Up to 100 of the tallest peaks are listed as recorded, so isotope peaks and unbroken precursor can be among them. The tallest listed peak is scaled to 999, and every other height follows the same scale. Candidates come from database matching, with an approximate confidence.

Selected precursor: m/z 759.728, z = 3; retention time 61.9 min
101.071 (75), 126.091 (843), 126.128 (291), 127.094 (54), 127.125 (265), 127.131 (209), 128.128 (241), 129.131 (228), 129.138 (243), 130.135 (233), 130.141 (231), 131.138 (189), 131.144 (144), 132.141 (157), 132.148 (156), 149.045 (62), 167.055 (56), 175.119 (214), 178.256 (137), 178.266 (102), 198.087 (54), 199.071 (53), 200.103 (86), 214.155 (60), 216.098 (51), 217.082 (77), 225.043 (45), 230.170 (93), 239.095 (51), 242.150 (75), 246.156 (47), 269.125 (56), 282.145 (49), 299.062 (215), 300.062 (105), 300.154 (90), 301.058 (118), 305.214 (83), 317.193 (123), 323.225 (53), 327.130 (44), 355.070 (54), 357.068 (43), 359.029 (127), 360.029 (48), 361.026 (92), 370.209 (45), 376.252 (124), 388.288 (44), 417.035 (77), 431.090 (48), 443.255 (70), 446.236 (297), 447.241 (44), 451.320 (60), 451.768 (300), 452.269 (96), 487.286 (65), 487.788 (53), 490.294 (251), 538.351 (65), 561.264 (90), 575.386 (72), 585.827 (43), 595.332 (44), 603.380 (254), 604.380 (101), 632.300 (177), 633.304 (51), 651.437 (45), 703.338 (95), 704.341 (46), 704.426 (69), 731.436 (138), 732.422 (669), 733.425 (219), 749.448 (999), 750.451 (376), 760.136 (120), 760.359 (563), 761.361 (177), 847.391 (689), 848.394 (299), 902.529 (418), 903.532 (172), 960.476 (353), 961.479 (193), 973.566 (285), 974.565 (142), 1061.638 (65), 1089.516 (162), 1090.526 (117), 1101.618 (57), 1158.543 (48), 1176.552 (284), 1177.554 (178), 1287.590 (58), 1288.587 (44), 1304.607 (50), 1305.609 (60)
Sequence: [TMTpro]-ANLEK[Acetyl]AQSELSGAADEAAR
Confidence: 90%
Lower-ranked matches: none in contention
Theoretical neutral mass: 2276.1569 Da; Explained intensity: 73%; Bond coverage: 17 of 18; Neutral mass: 2276.162 Da; Order taken from the database: S11-G12
Fragment matches:
ion	m/z
immonium Q	101.07
immonium K(ac)-NH3	126.09
tag reporter	126.13
immonium K(ac)-NH3 isotope	127.09
tag reporter	127.13
tag reporter	127.13
tag reporter	128.13
tag reporter	129.13
tag reporter	129.14
tag reporter	130.14
tag reporter	130.14
tag reporter	131.14
tag reporter	131.14
tag reporter	132.14
tag reporter	132.15
y1	175.12
internal QS-H2O	198.09
internal SE-H2O	199.07
internal AQ	200.10
internal K[Acetyl]A-CO	214.16
internal QS	216.10
internal SE	217.08
internal K[Acetyl]A	242.15
y2	246.16
internal EK[Acetyl]-H2O	282.15
internal EK[Acetyl]	300.15
whole tag	305.21
y3	317.19
internal K[Acetyl]AQ	370.21
b1	376.25
b5-NH3 2+	443.26
y4	446.24
y4 isotope	447.24
b5 2+	451.77
b5 2+ isotope	452.27
b6 2+	487.29
b6 2+ isotope	487.79
b2	490.29
y5	561.26
a3	575.39
b8-H2O 2+	585.83
b3	603.38
b3 isotope	604.38
y6	632.30
y6 isotope	633.30
y7	703.34
y7 isotope	704.34
a4	704.43
b4	732.42
b4 isotope	733.43
y9	847.39
y9 isotope	848.39
b5	902.53
b5 isotope	903.53
y10	960.48
y10 isotope	961.48
b6	973.57
b6 isotope	974.57
y11	1089.52
y11 isotope	1090.53
b7	1101.62
y12-H2O	1158.54
y12	1176.55
y12 isotope	1177.55
y13-NH3	1287.59
y13-NH3 isotope	1288.59
y13	1304.61
y13 isotope	1305.61

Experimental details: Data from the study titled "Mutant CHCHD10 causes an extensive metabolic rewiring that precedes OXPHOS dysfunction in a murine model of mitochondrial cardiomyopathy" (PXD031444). The biological source of the sample is Mus musculus. Digest: trypsin. Spectra from Orbitrap Fusion Lumos, fragmentation method HCD.